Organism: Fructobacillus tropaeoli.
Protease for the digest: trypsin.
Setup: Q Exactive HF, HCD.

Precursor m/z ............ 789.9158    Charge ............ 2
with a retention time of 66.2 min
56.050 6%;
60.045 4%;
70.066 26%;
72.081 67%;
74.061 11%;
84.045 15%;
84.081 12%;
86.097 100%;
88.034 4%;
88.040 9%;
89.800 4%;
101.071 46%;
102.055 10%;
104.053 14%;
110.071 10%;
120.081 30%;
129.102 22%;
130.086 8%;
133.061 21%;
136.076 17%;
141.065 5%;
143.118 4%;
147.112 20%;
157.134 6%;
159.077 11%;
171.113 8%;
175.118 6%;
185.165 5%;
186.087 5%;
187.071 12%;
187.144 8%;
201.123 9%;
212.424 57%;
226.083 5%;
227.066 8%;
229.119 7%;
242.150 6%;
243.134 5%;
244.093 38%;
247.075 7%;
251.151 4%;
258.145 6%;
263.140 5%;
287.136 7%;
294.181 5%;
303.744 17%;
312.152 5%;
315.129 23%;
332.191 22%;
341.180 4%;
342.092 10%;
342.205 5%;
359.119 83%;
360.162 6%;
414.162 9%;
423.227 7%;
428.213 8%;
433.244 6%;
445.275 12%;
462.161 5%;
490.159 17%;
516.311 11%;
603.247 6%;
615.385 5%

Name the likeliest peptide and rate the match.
{"DQDMIVVYVAIGQK": 0.99}

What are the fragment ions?
mz,ion
72.081,imm V
84.045,imm Q-17
84.081,imm K-17
86.097,imm L/I
88.040,a1
101.071,imm Q
104.053,imm M
129.102,y1-18
130.086,y1-17
136.076,imm Y
143.118,internal VA-28
147.112,y1
171.113,internal VA
186.087,internal GQ
226.083,b2-18
227.066,b2-17
242.150,internal AIG
244.093,b2
247.075,internal DM
258.145,y2-17
263.140,internal VY
332.191,y3
342.092,b3-17
359.119,b3
433.244,internal VYVA
445.275,y4
462.161,a4
490.159,b4
516.311,y5
603.247,b5
615.385,y6

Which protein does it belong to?
ATP synthase subunit alpha (atpA, A0A3F3HG85), residues 188 to 201.

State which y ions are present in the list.
y1, y3, y4, y5 and y6.